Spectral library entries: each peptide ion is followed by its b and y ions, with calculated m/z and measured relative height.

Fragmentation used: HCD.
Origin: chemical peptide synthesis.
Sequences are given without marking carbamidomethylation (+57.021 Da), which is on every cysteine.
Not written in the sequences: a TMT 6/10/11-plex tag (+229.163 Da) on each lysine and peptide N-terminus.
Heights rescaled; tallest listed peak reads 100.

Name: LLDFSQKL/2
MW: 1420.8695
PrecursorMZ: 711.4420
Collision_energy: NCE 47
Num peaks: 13
132.1019 2 y1
343.2543 93 b1
456.3383 23 b2
489.3598 22 y2
571.3653 100 b3
617.4184 8 y3
704.4504 10 y4
718.4337 16 b4
805.4657 12 b5
851.5188 10 y5
933.5243 6 b6
966.5458 7 y6
1079.6299 4 y7

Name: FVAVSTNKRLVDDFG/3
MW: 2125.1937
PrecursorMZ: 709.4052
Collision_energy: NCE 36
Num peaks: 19
223.1077 28 y2
377.2386 100 b1
476.3070 61 b2
547.3442 89 b3
589.8402 11 y8 2+
646.4125 61 b4
646.8616 6 y9 2+
653.4002 22 b8 2+
697.3855 6 y10 2+
731.4507 6 b9 2+
733.4446 22 b5
740.9015 11 y11 2+
790.4357 11 y12 2+
821.4152 6 y7
825.9543 44 y13 2+
834.4922 11 b6
875.4885 89 y14 2+
948.5352 11 b7
1480.7958 11 y11

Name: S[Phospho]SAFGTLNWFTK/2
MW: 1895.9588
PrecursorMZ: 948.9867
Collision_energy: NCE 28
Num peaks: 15
376.2757 100 y1
397.1686 76 b1
477.3234 75 y2
555.2377 42 b3
624.3918 51 y3
702.3062 35 b4
810.4711 50 y4
924.5141 67 y5
1037.5981 37 y6
1087.5022 23 b8
1138.6458 23 y7
1195.6672 41 y8
1342.7357 48 y9
1413.7728 17 y10
1500.8048 34 y11

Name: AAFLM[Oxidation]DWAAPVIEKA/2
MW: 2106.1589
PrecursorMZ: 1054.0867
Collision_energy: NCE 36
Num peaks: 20
301.2073 41 b1
372.2444 65 b2
447.3128 44 y2
519.3129 75 b3
576.3555 34 y3
632.3969 54 b4
689.4395 31 y4
779.4323 6 b5
788.5079 4 y5
885.5607 100 y6
894.4592 21 b6
956.5978 40 y7
1009.5629 2 b14 2+
1027.6349 22 y8
1080.5386 6 b7
1151.5757 11 b8
1213.7142 23 y9
1222.6128 9 b9
1328.7412 8 y10
1588.8606 1 y12

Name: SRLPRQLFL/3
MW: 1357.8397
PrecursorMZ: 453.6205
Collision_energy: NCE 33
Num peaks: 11
132.1019 93 y1
237.1553 100 b2 2+
279.1703 63 y2
293.6974 15 b3 2+
317.2022 7 b1
420.2743 74 b5 2+
484.3036 19 b6 2+
540.8456 22 b7 2+
614.3798 19 b8 2+
773.4669 22 y6
886.5509 11 y7